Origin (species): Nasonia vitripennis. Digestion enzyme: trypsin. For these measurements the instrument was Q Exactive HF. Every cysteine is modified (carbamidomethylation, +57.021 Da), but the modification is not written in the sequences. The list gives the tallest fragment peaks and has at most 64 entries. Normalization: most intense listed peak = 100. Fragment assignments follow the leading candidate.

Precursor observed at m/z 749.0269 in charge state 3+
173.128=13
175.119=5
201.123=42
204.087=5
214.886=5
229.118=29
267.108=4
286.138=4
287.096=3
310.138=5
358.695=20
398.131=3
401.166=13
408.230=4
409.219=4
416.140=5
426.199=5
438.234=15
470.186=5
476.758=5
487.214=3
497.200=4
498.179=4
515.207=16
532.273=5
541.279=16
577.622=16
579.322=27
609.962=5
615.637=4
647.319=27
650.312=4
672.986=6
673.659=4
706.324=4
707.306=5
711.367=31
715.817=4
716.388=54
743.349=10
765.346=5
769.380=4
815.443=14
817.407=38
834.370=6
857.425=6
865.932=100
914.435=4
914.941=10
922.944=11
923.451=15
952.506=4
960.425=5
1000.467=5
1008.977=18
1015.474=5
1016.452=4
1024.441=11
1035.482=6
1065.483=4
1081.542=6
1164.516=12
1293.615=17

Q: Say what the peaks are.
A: 175.119 is y1 | 201.123 is a2 | 229.118 is b2 | 267.108 is int(EH) | 286.138 is b3 | 287.096 is int(GDN) | 310.138 is int(PPD) | 358.695 is y6 2+ | 401.166 is b4 | 408.230 is y7 2+ | 409.219 is y3 | 416.140 is int(EGDN) | 438.234 is int(PPDK) | 476.758 is y8 2+ | 487.214 is a5 | 497.200 is b5-H2O | 498.179 is b5-NH3 | 515.207 is b5 | 532.273 is y9-H2O 2+ | 541.279 is y9 2+ | 579.322 is y5 | 647.319 is y11 2+ | 650.312 is int(PPDKPD) | 672.986 is y18 3+ | 707.306 is b13-NH3 2+ | 711.367 is y12 2+ | 715.817 is b13 2+ | 716.388 is y6 | 743.349 is precursor-NH3 3+ | 765.346 is b14 2+ | 815.443 is y7 | 817.407 is y14 2+ | 857.425 is y15-NH3 2+ | 865.932 is y15 2+ | 914.435 is y16-NH3 2+ | 922.944 is y16 2+ | 923.451 is y16 2+ iso1 | 952.506 is y8 | 1000.467 is y18-NH3 2+ | 1008.977 is y18 2+ | 1081.542 is y9 | 1164.516 is b11 | 1293.615 is y11

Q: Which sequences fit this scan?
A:
* VEGDNPPDKPDEHVHGIFSR (confidence 99%)